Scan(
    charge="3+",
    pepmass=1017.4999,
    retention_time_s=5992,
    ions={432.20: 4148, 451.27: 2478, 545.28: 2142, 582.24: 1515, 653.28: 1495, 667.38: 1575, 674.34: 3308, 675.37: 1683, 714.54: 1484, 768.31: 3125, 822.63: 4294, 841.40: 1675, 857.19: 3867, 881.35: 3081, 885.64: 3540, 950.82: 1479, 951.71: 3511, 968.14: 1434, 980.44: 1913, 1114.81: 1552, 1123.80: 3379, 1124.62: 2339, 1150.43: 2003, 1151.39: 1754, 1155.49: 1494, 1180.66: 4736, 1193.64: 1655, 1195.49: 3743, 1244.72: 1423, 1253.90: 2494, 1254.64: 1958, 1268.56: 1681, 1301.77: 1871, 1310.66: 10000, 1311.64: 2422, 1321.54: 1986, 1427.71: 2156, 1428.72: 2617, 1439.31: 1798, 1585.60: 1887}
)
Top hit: [+304.2071]-YLVNDIYELDTSGLEDTMEIQER
Posterior probability: 60%
Precursor neutral mass: 3049.478 Da
Ion assignments: y3 (432.20), y4 (545.28), y5 (674.34), y5 isotope (675.37), b9++ (714.54), b11++ (822.63), b12-H2O++ (857.19), b13-H2O++ (885.64), b14++ (950.82), b17-H2O++ (1114.81), b17++ (1123.80), y9 (1150.43), y9 isotope (1151.39), b19-H2O++ (1244.72), b19++ (1253.90), b9 (1427.71)

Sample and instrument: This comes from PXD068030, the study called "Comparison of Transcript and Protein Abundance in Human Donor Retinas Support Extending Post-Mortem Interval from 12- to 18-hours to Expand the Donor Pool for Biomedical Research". The sample was obtained from Homo sapiens. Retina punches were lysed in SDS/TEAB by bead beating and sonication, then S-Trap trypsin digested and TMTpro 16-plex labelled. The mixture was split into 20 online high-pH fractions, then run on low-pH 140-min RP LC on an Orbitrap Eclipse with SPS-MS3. Sample details: material: retina (macular punch inferior to fovea); mixed in multiplex: post-mortem interval 12 h and 18 h, 7 donors; fraction: high pH fraction 21% acetonitrile. Digestion of the proteins employed trypsin. Instrument: Orbitrap Eclipse, CID. MS2 resolution: low (0.5 m/z tolerance).